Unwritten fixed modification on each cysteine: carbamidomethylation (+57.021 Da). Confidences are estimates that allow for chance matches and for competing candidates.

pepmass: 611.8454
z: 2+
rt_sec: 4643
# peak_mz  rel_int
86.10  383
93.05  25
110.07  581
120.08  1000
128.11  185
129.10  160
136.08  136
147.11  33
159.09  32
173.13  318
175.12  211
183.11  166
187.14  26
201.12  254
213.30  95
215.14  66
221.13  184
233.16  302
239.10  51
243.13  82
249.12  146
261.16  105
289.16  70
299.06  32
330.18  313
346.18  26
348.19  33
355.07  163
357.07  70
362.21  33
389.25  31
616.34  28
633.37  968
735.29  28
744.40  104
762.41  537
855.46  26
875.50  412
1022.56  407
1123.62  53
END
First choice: VTFIEPFTLR 99%
Modifications: none | Theoretical neutral mass: 1221.6758 Da | Error: +0.4 ppm | Backbone bonds with an ion: 7 of 9 | Protein: Sema domain-containing protein (DPMN_017319, A0A9D4S779) | Residues the ladder does not order: P6-F7, T8-L9
Fragment annotation: 120.08 (imm. F); 633.37 (y5); 762.41 (y6); 875.50 (y7); 1022.56 (y8); 86.10 (imm. L/I); 173.13 (a2); 330.18 (b3-H2O); 233.16 (int. FI-CO); 201.12 (b2); 175.12 (y1); 221.13 (int. TF-CO); 183.11 (b2-H2O); 249.12 (int. TF); 261.16 (int. FI); 744.40 (y6-H2O); 243.13 (int. IE); 215.14 (int. TL); 1123.62 (y9); 362.21 (int. TFI); 348.19 (b3); 389.25 (y3); 616.34 (y5-NH3); 346.18 (int. PFT); 187.14 (int. TL-CO)

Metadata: Species sampled: Dreissena polymorpha. Digestion was done with trypsin. Instrument = Q Exactive HF.